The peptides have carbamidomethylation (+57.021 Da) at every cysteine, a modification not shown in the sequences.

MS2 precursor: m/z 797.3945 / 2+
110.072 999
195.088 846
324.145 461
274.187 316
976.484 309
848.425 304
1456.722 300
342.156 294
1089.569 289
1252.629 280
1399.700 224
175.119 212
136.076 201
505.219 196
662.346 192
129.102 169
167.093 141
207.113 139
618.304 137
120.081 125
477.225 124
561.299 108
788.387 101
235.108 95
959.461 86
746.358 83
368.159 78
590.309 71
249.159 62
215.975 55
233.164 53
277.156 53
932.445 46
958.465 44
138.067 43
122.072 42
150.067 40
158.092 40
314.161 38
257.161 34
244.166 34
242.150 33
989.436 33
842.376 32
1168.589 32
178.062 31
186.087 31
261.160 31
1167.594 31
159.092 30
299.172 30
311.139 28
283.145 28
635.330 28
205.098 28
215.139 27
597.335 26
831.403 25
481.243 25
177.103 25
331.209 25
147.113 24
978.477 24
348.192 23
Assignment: HGFYLQWTGTEVR
Probability correct: 99%
Other possibilities: n/a
PTMs: none
Calculated monoisotopic mass: 1592.7736 Da
Error: +0.5 ppm
Share of listed intensity explained: 86%
Protein match: Fascin 2 (EmuJ_000181100, A0A087W040)
Position in protein: 114-126
Species: Echinococcus multilocularis
Observed mass: 1592.774 Da
Explained peaks: 110.072 = imm. H | 120.081 = imm. F | 136.076 = imm. Y | 158.092 = y1-NH3 | 159.092 = imm. W | 167.093 = a2 | 175.119 = y1 | 177.103 = internal-GF-CO | 195.088 = b2 | 205.098 = internal-GF | 242.150 = internal-LQ | 249.159 = internal-YL-CO | 257.161 = y2-NH3 | 274.187 = y2 | 277.156 = internal-YL | 283.145 = internal-FY-CO | 311.139 = internal-FY | 314.161 = a3 | 324.145 = b3-H2O | 342.156 = b3 | 368.159 = internal-GFY | 477.225 = a4 | 481.243 = internal-GFYL | 505.219 = b4 | 561.299 = y5 | 590.309 = a5 | 618.304 = b5 | 662.346 = y6 | 746.358 = b6 | 788.387 = prec-H2O^2 | 831.403 = y7-NH3 | 848.425 = y7 | 932.445 = b7 | 958.465 = y8-H2O | 959.461 = y8-NH3 | 976.484 = y8 | 1089.569 = y9 | 1252.629 = y10 | 1399.700 = y11 | 1456.722 = y12

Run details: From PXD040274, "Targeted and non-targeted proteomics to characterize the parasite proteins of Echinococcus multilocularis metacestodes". The sample material stems from Echinococcus multilocularis. Sample details: material: metacestode vesicle tissue; method: nanoLC C18, Q Exactive, data-dependent label-free. The proteins were cleaved with trypsin. The fragmentation method was HCD.